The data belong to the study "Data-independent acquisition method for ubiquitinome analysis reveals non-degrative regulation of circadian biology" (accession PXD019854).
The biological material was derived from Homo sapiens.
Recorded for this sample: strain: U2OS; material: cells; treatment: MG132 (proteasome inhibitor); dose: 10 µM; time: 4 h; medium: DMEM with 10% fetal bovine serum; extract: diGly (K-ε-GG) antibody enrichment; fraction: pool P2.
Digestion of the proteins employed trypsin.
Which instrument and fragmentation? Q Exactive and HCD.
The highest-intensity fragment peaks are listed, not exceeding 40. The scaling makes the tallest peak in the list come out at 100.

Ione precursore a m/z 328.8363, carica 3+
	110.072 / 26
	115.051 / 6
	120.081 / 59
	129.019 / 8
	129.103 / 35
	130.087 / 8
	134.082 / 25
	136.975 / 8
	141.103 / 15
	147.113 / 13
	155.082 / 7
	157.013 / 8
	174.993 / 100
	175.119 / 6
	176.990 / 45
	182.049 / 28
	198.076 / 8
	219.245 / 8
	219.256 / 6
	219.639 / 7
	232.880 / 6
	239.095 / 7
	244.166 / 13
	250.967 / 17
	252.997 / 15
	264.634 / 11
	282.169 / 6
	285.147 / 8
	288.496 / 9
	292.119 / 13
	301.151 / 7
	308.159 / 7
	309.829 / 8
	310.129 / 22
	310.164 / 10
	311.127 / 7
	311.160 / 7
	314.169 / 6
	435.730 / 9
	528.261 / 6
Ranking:
1. K[GG]DVHM[Oxidation]PK - 90%
PTMs: a diglycine remnant of ubiquitin on K1 and oxidation on M5 | Chemical formula: C41H69N13O13S | Precursor error: +1.2 ppm | Matched intensity: 20% | Order not fixed by the main ion series: K1-D2, H4-M5
Identified fragments:
110.072 Imm-H
129.103 y(1)-H2O
130.087 y(1)-NH3
147.113 y(1)
244.166 y(2)
264.634 y(4)^2
282.169 y(5)-CH4SO^2
314.169 y(5)^2
528.261 y(4)